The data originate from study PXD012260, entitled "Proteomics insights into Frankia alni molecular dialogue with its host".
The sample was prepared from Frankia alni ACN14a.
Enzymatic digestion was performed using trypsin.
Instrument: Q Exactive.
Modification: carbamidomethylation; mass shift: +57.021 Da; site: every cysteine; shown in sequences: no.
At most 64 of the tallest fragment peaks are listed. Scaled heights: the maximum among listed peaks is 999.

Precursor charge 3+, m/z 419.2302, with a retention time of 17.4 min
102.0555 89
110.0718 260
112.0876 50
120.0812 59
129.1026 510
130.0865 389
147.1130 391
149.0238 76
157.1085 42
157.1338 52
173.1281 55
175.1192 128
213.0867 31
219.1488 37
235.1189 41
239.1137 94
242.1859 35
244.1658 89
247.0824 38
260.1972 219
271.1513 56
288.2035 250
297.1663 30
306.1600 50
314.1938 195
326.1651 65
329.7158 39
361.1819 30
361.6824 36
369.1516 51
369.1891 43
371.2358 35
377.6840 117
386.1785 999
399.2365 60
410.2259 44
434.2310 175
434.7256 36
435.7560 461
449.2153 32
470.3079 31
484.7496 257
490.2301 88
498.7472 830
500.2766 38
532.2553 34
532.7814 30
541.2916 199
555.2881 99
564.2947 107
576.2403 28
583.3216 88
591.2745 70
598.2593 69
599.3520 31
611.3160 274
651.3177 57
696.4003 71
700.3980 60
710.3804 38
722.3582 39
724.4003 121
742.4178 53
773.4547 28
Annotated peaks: 147.1130 [y1], 260.1972 [y2], 329.7158 [y5++], 773.4547 [y6], 435.7560 [y7++], 271.1513 [b2], 386.1785 [b3], 598.2593 [b5], 377.6840 [b6++], 498.7472 [b8++], 555.2881 [b9++], 129.1026 [y1-H2O], 130.0865 [y1-NH3], 242.1859 [y2-H2O], 541.2916 [y9-H2O++], 369.1516 [b3-NH3], 490.2301 [b8-NH3++], 213.0867 [internal DP], 369.1891 [internal PDR], 399.2365 [internal RLE], 611.3160 [internal PDRLE], 724.4003 [internal PDRLEL], 102.0555 [imm. E], 112.0876 [imm. R-NH3]
Sequence: RNDPDRLELK (almost certain, 99%)
Monoisotopic mass: 1254.6680 Da
Matched intensity: 64%
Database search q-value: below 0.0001
Protein's organism: Frankia alni